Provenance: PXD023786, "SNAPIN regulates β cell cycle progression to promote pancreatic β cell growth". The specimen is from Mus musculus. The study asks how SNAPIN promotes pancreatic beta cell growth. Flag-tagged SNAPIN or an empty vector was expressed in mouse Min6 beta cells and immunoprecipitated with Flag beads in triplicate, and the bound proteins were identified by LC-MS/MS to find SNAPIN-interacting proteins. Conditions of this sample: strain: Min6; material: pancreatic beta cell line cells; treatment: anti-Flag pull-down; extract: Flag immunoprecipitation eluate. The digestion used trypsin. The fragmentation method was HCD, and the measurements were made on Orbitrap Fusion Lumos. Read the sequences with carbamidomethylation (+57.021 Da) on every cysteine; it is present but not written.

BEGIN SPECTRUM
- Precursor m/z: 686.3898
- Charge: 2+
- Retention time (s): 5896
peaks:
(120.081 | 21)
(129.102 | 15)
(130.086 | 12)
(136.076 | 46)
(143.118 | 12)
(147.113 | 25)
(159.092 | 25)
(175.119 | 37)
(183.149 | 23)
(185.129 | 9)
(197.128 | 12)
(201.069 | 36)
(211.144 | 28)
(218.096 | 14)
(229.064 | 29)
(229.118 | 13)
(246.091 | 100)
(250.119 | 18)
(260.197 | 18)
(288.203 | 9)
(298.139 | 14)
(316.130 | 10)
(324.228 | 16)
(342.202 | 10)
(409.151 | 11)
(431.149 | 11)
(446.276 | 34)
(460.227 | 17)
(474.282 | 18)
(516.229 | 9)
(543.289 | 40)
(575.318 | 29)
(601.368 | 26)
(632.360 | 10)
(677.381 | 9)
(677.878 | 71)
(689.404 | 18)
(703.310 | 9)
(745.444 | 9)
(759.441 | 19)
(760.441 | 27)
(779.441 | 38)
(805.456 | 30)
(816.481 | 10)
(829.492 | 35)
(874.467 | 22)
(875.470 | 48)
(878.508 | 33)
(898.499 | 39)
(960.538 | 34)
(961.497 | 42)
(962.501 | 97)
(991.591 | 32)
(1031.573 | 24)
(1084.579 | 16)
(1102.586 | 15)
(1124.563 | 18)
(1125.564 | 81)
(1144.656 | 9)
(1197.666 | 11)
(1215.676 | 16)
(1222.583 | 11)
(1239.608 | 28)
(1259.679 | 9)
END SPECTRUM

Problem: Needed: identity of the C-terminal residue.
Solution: The residue is arginine (R).

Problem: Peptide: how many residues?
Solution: Peptide length = 11 residues.

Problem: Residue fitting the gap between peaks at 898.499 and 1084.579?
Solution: Gap of 186.080 observed, consistent with residue mass 186.079 for tryptophan (W).

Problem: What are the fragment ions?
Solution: y1 at 175.119 | y2 at 288.203 | y3 at 474.282 | y6 at 829.492 | y9 at 1102.586 | y10 at 1215.676 | b5 at 543.289 | b8 at 898.499 | b9 at 1084.579 | b10 at 1197.666 | precursor-18^2 at 677.381 | precursor-17^2 at 677.878 | int DLL at 342.202 | immonium W at 159.092

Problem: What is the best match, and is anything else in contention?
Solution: RLASDLLEWIR 0.99

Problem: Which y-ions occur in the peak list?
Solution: y1, y2, y3, y6, y9 and y10.